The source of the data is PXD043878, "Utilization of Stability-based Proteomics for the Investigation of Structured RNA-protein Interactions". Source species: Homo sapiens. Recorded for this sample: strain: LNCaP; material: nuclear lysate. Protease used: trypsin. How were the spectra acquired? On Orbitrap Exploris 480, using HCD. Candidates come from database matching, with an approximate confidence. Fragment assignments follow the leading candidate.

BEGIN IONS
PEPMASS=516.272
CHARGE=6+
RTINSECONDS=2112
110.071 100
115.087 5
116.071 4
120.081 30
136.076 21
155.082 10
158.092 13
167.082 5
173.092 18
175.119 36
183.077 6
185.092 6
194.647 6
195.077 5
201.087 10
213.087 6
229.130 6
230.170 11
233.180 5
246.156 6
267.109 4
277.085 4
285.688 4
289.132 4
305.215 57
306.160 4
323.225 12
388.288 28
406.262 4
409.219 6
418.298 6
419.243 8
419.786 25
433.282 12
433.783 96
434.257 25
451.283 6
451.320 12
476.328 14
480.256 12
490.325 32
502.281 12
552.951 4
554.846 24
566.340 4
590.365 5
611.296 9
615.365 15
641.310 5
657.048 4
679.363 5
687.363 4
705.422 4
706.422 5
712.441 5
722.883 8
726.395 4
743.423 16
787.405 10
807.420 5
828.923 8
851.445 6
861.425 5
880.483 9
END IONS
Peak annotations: 175.119 is y1 +R, 306.160 is y2 +M, 419.243 is y3 +L, 679.363 is y5 +LM[+15.9949], 807.420 is y6 +Q, 434.257 is b1 +[+304.2071]-E, 433.783 is b2++ +K[+304.2071], 490.325 is b3++ +L, 554.846 is b4++ +E, 590.365 is b5++ +A, 158.092 is y1-NH3, 289.132 is y2-NH3, 502.281 is y4-CH4SO, 615.365 is y5-CH4SO, 743.423 is y6-CH4SO, 880.483 is y7-CH4SO, 406.262 is a1, 173.092 is int EA-CO, 183.077 is int EA-H2O, 201.087 is int EA, 267.109 is int HE, 277.085 is int EM[+15.9949], 110.071 is imm. H, 305.215 is tag ion
Peptide matches:
1. [+304.2071]-EK[+304.2071]LEAEM[+15.9949]EAARHEHQLM[+15.9949]LMR [very high, 99%]
Modified residues: a TMTpro tag on the N-terminus, a TMTpro tag on K2, oxidation on M7 and oxidation on M17
Formula: C118[13C]14H220N34[15N]4O40S3
Matched intensity: 59%
Bond coverage: 10 of 19
Protein's organism: Homo sapiens
Precursor neutral mass: 3091.588 Da